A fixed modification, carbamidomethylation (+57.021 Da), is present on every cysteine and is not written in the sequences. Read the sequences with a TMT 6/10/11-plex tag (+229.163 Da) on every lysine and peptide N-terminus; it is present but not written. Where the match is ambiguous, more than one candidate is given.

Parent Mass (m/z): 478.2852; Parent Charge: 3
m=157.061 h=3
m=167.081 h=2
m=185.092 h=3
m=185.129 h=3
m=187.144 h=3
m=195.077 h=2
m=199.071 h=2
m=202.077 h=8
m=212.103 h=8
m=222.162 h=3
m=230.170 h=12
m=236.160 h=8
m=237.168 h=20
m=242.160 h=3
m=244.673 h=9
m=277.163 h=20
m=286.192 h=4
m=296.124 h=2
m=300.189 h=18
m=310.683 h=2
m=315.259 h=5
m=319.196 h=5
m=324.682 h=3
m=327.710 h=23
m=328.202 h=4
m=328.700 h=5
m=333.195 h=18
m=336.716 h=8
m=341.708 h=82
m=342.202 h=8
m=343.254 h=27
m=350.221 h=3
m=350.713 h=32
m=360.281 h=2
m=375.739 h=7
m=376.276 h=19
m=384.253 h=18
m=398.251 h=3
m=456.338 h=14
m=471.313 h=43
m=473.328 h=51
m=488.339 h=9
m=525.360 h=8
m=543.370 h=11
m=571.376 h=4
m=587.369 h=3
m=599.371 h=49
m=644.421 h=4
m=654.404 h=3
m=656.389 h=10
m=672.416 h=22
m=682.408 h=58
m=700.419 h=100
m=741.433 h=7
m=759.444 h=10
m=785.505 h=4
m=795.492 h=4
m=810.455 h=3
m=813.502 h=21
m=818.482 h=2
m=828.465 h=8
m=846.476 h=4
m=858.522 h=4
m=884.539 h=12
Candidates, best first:
1) IISESSNPK | high, 99%
Mods: only the fixed ones
Explained intensity: 28%
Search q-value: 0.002
Observed mass: 1431.834 Da
Marked peaks:
- whole tag, 230.170
- y(2)++, 237.168
- a(1)+, 315.259
- y(4)-H2O++, 328.700
- b(1)+, 343.254
- y(1)+, 376.276
- b(2)+, 456.338
- y(2)+, 473.328
- b(3)-H2O+, 525.360
- b(3)+, 543.370
- y(3)+, 587.369
- a(4)+, 644.421
- b(4)-H2O+, 654.404
- y(4)-H2O+, 656.389
- b(4)+, 672.416
- b(5)-H2O+, 741.433
- b(5)+, 759.444
- a(6)+, 818.482
- b(6)-H2O+, 828.465
- b(6)+, 846.476

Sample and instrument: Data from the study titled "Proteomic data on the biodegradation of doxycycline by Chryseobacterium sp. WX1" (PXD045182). The sample material stems from Chryseobacterium sp. P567. A doxycycline-degrading bacterium, Chryseobacterium sp. WX1, was studied to understand the molecular basis of doxycycline degradation. Cells were grown in triplicate in degradation medium with or without doxycycline (50 mg/L) for 24 h, and proteomes were compared by TMT-labelled quantitative proteomics, with the pooled TMT sample fractionated into 14 runs. The sample: strain: WX1; material: cells; time: 24 h; medium: doxycycline degradation medium. Protease: trypsin. Instrument used: Orbitrap Exploris 480. Fragmentation used: HCD.